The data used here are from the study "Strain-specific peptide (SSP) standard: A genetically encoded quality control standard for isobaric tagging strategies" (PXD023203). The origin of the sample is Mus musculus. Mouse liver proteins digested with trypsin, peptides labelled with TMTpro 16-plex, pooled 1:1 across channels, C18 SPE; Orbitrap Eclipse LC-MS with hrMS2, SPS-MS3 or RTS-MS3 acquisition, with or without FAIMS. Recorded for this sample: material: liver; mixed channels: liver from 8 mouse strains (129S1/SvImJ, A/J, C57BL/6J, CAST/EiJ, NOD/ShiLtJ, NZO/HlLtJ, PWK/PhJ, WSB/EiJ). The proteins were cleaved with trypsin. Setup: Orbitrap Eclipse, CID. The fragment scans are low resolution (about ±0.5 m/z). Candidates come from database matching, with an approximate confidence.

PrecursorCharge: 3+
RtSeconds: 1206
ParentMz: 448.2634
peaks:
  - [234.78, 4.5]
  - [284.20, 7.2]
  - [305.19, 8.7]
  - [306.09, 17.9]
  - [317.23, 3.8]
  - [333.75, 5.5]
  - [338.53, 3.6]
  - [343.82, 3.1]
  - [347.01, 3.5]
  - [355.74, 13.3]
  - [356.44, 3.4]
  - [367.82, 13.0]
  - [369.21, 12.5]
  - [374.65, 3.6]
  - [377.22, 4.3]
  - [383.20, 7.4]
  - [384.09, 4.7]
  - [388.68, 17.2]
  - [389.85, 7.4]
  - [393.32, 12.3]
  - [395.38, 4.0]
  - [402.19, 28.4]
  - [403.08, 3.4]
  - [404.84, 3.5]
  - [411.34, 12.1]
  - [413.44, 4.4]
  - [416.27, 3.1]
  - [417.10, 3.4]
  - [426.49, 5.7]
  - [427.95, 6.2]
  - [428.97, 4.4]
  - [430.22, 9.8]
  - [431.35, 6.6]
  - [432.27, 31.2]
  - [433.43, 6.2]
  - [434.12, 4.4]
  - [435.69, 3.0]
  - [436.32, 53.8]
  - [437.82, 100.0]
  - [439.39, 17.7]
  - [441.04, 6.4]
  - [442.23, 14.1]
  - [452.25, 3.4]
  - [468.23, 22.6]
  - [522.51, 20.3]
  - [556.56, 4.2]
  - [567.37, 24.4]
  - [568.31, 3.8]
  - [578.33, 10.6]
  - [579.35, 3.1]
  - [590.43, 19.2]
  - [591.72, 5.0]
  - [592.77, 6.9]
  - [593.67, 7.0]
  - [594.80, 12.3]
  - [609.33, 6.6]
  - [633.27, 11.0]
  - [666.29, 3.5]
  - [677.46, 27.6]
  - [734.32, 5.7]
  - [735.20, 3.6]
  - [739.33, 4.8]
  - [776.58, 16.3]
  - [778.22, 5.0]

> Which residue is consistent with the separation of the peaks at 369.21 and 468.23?
The gap is 99.02, which matches valine (V), residue mass 99.07.

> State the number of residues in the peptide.
10 amino acid residues.

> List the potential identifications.
(tmtpro)-ASDVVVVHGR (0.99)

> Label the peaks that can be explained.
b6 2+	437.82
b4	677.46
y5	567.37
y4	468.23
b5 2+	388.68
b5	776.58
parent-H2O 3+	442.23
y3	369.21
b3	578.33
y5 2+	284.20
y6 2+	333.75
y5 iso1	568.31
b3 iso1	579.35

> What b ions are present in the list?
b3, b4, b5 and b6.

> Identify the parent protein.
3-ketoacyl-CoA thiolase A, peroxisomal (Acaa1a, Q921H8), residues 35 to 44 (not unique: other genes encoding it, 1).

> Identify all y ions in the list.
y3, y4, y5 and y6.

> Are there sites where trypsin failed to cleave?
Missed sites: 0.